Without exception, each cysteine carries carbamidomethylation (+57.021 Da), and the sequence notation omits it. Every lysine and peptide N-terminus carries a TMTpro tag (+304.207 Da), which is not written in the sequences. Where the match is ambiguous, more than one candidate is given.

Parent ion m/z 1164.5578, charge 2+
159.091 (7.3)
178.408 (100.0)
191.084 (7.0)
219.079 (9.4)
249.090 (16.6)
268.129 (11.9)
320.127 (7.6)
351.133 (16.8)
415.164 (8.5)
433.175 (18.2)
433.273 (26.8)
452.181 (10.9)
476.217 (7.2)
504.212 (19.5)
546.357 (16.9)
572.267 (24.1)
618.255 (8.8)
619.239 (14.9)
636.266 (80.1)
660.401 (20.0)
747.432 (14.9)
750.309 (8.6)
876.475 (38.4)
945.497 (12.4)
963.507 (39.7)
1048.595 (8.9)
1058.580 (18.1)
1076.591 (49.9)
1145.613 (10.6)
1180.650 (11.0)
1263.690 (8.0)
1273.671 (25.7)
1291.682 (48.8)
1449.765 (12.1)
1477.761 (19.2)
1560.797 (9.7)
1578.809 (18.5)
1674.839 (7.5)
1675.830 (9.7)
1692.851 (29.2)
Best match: QLNSESLSQWTNPSTM(ox)AN
Posterior probability: 0.99
Mods: oxidation on M16
Molecular formula: C91[13C]7H155N25[15N]2O36S
Monoisotopic mass: 2327.1024 Da
Precursor error: -0.6 ppm
Intensity explained: 83%
Backbone bonds with an ion: 13 of 17
Protein match: Serpin B5 (SERPINB5, P36952)
Residues: 249-266
Residues the ladder does not order: S8-Q9, P13-S14, M16-N18
Peak labels:
351.133 → y3
452.181 → y4
636.266 → y6
750.309 → y7
433.273 → b1
546.357 → b2
660.401 → b3
747.432 → b4
876.475 → b5
963.507 → b6
1076.591 → b7
1291.682 → b9
1477.761 → b10
1578.809 → b11
1692.851 → b12
572.267 → y6-64
618.255 → y6-18
619.239 → y6-17
945.497 → b6-18
1058.580 → b7-18
1145.613 → b8-18
1273.671 → b9-18
1560.797 → b11-18
1674.839 → b12-18
1675.830 → b12-17
1048.595 → a7
1263.690 → a9
1449.765 → a10
191.084 → internal M(ox)A-28
219.079 → internal M(ox)A
249.090 → internal TM(ox)
320.127 → internal TM(ox)A
433.175 → internal PSTM(ox)
504.212 → internal PSTM(ox)A
159.091 → imm(W)

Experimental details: This sample is of Homo sapiens origin. Sample details: strain: HCT116; material: cell lysate; extract: soluble fraction after 48-58 °C heat gradient; multiplexed treatments: water control, O-acetyl-ADP-ribose, ADP-ribose, nicotinamide, NAD, AMP (1 mM each). Peptides were produced with trypsin as the protease. Setup: Orbitrap Fusion Lumos, HCD.